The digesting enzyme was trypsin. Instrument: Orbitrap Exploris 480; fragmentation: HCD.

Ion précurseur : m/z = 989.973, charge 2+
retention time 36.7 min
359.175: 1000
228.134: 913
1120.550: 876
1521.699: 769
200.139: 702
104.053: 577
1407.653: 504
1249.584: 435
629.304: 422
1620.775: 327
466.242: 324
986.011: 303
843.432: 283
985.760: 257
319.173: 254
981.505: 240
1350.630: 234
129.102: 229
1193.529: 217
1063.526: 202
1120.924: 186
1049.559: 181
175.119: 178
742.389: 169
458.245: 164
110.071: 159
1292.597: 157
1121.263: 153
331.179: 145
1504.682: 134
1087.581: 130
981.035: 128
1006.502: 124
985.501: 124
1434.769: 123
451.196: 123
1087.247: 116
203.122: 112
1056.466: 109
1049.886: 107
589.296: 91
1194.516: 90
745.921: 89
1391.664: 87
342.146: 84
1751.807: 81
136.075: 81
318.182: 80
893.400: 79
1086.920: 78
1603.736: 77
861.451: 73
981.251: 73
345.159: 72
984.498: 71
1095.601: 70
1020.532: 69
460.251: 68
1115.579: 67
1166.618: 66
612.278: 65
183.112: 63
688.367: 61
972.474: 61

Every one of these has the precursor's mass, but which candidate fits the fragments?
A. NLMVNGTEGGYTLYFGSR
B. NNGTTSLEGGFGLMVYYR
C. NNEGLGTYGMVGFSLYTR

A, namely NLMVNGTEGGYTLYFGSR. Matches (b and y ions) = 18 for A, 1 for B and 3 for C.

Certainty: 0.99
Identified fragments: 359.175: b3 | 228.134: b2 | 1120.550: y10 | 1521.699: y14 | 200.139: a2 | 104.053: Imm-M | 1407.653: y13 | 1249.584: y11 | 629.304: b6 | 1620.775: y15 | 466.242: y4 | 843.432: y7 | 319.173: y3 | 1350.630: b13 | 1063.526: y9 | 175.119: y1 | 742.389: y6 | 458.245: b4 | 331.179: a3 | 1504.682: y14-NH3 | 1006.502: y8 | 342.146: b3-NH3 | 1751.807: y16 | 136.075: Imm-Y | 1603.736: y15-NH3 | 345.159: internal MVN | 612.278: b6-NH3